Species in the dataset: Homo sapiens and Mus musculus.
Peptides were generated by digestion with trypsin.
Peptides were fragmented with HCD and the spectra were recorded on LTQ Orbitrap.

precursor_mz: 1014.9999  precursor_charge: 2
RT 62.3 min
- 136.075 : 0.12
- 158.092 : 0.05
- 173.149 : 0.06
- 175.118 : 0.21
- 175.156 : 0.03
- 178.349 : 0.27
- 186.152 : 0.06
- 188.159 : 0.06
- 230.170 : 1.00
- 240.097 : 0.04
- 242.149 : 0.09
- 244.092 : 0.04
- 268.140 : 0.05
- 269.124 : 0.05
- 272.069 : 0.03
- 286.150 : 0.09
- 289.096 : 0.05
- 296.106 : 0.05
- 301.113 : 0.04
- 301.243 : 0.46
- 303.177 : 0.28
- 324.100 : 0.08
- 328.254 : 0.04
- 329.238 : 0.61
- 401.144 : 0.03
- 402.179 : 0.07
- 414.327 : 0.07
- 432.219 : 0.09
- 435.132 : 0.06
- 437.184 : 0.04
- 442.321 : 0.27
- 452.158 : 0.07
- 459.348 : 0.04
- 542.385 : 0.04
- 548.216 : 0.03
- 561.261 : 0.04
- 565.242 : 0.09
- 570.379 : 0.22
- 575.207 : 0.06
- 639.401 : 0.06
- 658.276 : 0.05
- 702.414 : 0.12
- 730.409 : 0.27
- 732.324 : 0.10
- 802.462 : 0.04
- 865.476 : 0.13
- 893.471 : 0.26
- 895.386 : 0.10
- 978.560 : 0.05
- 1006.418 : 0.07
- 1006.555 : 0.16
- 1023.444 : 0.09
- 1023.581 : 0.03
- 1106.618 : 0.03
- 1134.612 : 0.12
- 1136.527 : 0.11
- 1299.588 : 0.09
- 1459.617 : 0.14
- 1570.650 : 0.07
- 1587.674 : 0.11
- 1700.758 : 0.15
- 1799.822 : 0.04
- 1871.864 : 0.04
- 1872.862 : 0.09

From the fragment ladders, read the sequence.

With a charge of 2+, the precursor at m/z 1014.9999 amounts to 2027.985 Da as a neutral molecule.

y series (read from the C-terminus; start 19.018, water plus a proton):
y1 175.118: +156.100 = R
y2 303.177: +128.059 = Q
y3 432.219: +129.042 = E
y4 561.261: +129.042 = E
y6 732.324: +171.063 = maybe G + N; order not shown
y7 895.386: +163.062 = Y
y8 1023.444: +128.058 = Q
y9 1136.527: +113.083 = L/I
y10 1299.588: +163.061 = Y
y11 1459.617: +160.029 = C(+57.02)
y12 1587.674: +128.057 = Q
y13 1700.758: +113.084 = L/I
Between the last y ion and the whole peptide (MH+): 328.23 = V with the terminal +229.16

Take a proton (1.007) as the start and read the b series from the N-terminus:
b1 329.238: +328.231 = V with the terminal +229.16
b2 442.321: +113.083 = L/I
b3 570.379: +128.058 = Q
b4 730.409: +160.030 = C(+57.02)
b5 893.471: +163.062 = Y
b6 1006.555: +113.084 = L/I
b7 1134.612: +128.057 = Q

Result: (tmt)-VLQC(cam)YLQY<171.063>EEQR, incomplete where a mass is shown. L is written for L/I.

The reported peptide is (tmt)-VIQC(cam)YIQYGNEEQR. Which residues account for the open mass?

GN weighs 171.064, for the gap of 171.063.
Its calculated mass is 2027.994 Da, and the precursor gives 2027.985.

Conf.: almost certain, 99%
Fragment matches:
136.075 → imm. Y
158.092 → y1-NH3+
175.118 → y1+
230.170 → whole tag
242.149 → internal-IQ
244.092 → internal-NE
286.150 → y2-NH3+
289.096 → internal-QC(cam)
296.106 → internal-C(cam)Y-CO
301.113 → internal-GNE
301.243 → a1+
303.177 → y2+
324.100 → internal-C(cam)Y
329.238 → b1+
402.179 → internal-IQC(cam)
414.327 → a2+
432.219 → y3+
437.184 → internal-C(cam)YI
442.321 → b2+
452.158 → internal-QC(cam)Y
542.385 → a3+
561.261 → y4+
565.242 → internal-IQC(cam)Y
570.379 → b3+
658.276 → y5-NH3+
702.414 → a4+
730.409 → b4+
732.324 → y6+
865.476 → a5+
893.471 → b5+
895.386 → y7+
978.560 → a6+
1006.418 → y8-NH3+
1006.555 → b6+
1023.444 → y8+
1106.618 → a7+
1134.612 → b7+
1136.527 → y9+
1299.588 → y10+
1459.617 → y11+
1570.650 → y12-NH3+
1587.674 → y12+
1700.758 → y13+